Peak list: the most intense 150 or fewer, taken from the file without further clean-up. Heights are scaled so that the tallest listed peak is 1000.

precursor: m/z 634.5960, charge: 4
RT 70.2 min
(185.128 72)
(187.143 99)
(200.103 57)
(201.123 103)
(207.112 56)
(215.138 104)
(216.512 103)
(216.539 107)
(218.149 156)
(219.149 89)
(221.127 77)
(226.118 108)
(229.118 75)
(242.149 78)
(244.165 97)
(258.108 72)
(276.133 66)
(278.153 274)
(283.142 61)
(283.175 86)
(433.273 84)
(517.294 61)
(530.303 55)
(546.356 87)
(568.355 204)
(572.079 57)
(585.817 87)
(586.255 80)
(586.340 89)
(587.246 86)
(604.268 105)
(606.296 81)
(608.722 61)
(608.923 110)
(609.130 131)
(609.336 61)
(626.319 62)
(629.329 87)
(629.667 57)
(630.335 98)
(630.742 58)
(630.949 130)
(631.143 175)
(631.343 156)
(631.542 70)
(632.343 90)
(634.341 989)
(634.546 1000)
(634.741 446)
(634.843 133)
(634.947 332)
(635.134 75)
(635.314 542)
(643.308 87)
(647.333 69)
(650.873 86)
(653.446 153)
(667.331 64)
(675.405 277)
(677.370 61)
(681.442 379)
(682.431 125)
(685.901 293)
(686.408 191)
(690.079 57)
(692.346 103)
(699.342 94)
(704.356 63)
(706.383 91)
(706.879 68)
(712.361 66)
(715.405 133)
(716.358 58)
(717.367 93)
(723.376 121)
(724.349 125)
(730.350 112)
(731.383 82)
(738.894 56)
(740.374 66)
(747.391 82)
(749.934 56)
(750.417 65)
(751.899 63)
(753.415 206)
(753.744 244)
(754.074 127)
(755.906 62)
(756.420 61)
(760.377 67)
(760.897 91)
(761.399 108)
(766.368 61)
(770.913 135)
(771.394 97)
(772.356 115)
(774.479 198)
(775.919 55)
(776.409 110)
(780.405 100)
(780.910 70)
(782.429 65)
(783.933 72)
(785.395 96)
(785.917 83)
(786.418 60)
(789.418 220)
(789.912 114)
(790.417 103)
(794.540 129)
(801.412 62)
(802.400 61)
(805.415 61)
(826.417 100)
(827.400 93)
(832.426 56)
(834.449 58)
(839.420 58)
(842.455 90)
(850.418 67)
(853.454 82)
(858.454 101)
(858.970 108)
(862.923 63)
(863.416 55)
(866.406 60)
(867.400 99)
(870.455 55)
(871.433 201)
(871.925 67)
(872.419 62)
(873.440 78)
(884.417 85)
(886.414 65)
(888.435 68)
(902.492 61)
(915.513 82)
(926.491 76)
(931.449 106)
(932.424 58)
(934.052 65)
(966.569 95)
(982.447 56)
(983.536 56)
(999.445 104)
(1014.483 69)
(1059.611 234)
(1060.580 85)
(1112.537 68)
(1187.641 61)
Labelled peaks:
278.153: y2
730.350: y6
867.400: y7
1014.483: y8
785.395: y12++
871.433: y14++
185.128: b2
568.355: b5
681.442: b6
794.540: b7
966.569: b9
677.370: b17+++
753.415: b19+++
712.361: y11-H2O++
776.409: y12-H2O++
862.923: y14-NH3++
219.149: b4-NH3++
653.446: a6
630.335: precursor-NH3++++
753.744: b19+++ iso1
754.074: b19+++ iso2
Interpretation: ALRLNLIGDKLQWFHSHLDMK - very likely, 90%
Share of listed intensity explained: 17%
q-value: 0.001
From protein: Translation machinery-associated protein 16 (Tma16, Q9CR02)
Position in protein: 45-65
Measured neutral mass: 2534.355 Da

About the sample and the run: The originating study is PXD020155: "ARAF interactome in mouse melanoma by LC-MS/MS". The origin of the sample is Mus musculus. Proteins were cut into peptides with trypsin. These are HCD spectra acquired on Q Exactive HF-X.